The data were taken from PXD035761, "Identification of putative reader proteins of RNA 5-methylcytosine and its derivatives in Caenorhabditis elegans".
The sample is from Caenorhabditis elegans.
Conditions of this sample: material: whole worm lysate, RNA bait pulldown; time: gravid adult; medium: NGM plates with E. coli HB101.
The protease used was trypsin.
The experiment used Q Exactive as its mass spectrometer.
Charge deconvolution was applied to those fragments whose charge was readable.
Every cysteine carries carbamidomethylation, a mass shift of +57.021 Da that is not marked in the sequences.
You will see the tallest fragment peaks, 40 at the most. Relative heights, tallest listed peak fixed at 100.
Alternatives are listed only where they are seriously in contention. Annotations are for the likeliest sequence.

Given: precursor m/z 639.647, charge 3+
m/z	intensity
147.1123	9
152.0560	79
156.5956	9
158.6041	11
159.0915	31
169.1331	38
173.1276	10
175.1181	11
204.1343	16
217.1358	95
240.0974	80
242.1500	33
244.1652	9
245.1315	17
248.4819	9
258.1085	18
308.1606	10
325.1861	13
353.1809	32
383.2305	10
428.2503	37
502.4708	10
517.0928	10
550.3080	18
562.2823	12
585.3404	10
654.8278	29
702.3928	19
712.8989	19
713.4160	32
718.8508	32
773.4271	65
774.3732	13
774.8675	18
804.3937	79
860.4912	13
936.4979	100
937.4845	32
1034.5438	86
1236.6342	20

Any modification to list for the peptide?
Yes: cyclisation to pyroglutamate on the N-terminus.

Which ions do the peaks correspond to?
147.1123 = y1, 204.1343 = y2, 702.3928 = y6, 773.4271 = y7, 936.4979 = y8, 1236.6342 = y10, 718.8508 = y12^2+, 240.0974 = b2, 353.1809 = b3, 774.3732 = y13-17^2+, 325.1861 = a3, 159.0915 = imm(W)

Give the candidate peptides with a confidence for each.
1) (pyro)-QQLQEANWYANERVGK 99%

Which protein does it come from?
AMPK1_CBM domain-containing protein (CELE_F46H5.7, H2L049), residues 323 to 338.

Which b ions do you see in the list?
b2 and b3.